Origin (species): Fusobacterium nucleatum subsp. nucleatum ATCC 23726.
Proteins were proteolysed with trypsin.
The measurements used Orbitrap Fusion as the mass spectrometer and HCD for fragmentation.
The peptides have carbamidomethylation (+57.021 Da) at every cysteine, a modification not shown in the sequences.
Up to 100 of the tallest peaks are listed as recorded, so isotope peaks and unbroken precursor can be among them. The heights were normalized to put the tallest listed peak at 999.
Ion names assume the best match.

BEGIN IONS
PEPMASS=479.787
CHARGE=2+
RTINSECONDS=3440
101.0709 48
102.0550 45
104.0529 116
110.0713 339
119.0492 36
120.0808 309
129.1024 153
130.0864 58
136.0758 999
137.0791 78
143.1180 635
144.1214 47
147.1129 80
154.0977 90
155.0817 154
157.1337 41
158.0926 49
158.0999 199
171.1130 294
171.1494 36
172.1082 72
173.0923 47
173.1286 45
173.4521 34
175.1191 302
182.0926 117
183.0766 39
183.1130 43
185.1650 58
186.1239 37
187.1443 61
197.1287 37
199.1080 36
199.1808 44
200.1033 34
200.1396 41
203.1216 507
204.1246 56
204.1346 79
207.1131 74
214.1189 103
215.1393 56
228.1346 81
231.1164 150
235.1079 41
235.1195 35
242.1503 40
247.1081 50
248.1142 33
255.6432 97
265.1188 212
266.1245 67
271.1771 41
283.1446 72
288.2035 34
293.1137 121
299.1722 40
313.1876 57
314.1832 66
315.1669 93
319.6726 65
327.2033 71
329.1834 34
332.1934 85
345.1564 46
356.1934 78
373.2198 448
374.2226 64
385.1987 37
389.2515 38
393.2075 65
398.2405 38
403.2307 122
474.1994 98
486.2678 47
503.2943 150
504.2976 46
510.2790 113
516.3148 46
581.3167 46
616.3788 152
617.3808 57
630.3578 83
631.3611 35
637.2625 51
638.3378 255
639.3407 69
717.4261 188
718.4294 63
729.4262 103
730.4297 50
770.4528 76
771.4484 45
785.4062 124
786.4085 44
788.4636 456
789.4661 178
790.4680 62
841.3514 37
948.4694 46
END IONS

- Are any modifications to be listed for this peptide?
  No, none.

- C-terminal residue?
  The residue is arginine (R).

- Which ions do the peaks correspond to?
  - 175.1191: y(1) +R
- 288.2035: y(2) +L
- 389.2515: y(3) +T
- 503.2943: y(4) +N
- 616.3788: y(5) +L
- 717.4261: y(6) +T
- 788.4636: y(7) +A
- 171.1130: b(2) +AV
- 242.1503: b(3) +A
- 158.0926: y(1)-NH3
- 271.1771: y(2)-NH3
- 486.2678: y(4)-NH3
- 770.4528: y(7)-H2O
- 143.1180: a(2)
- 329.1834: TLN internal
- 144.1214: a(2) isotope
- 504.2976: y(4) isotope
- 617.3808: y(5) isotope
- 718.4294: y(6) isotope
- 789.4661: y(7) isotope
- 790.4680: y(7) 2nd isotope

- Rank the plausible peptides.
  AVATLNTLR (0.99)
Likely also present: QAYEYFGAHPTR [z=3] - b(2) 200.1033, y(3) 373.2198, y(4) 510.2790, y(5) 581.3167, y(6) 638.3378, y(7) 785.4062, y(8) 948.4694